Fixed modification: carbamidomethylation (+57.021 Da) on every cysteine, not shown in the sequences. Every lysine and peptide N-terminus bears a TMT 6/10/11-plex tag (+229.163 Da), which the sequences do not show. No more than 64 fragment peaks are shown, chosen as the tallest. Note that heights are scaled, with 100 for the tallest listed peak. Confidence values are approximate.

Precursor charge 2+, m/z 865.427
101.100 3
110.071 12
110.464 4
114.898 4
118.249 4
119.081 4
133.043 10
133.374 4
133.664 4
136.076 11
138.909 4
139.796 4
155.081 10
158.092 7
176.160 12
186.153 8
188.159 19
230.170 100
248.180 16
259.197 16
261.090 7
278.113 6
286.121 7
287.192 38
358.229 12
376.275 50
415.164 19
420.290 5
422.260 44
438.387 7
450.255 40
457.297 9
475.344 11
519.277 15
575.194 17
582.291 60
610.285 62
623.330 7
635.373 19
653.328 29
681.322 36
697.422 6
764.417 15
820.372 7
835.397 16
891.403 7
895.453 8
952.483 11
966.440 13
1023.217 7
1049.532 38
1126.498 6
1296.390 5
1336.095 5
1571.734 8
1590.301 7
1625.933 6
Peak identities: {"133.04": "immonium C(cam)", "136.08": "immonium Y", "155.08": "int(PG)", "230.17": "whole tag", "259.20": "a1", "261.09": "int(ME)", "286.12": "int(PGM)", "287.19": "b1", "376.28": "y1", "415.16": "int(PGME)", "422.26": "a2", "450.26": "b2", "475.34": "y2", "575.19": "int(PGMEC)", "582.29": "a3", "610.29": "b3", "635.37": "y3", "653.33": "a4", "681.32": "b4", "764.42": "y4", "835.40": "b6", "895.45": "y5", "952.48": "y6", "966.44": "b7", "1049.53": "y7"}
Match: GYCAPGMECVK
Estimated probability: 99%
Calculated mass: 1728.8403 Da; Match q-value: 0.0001; Protein: Insulin-like growth factor-binding protein 7 (IGFBP7, Q16270); Location: 79-89; Taxon: Homo sapiens; Precursor neutral mass: 1728.839 Da

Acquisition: The specimen is from Homo sapiens. Recorded for this sample: material: secretome (cell culture supernatant). The proteins had been digested by trypsin. Note that the instrument was Q Exactive.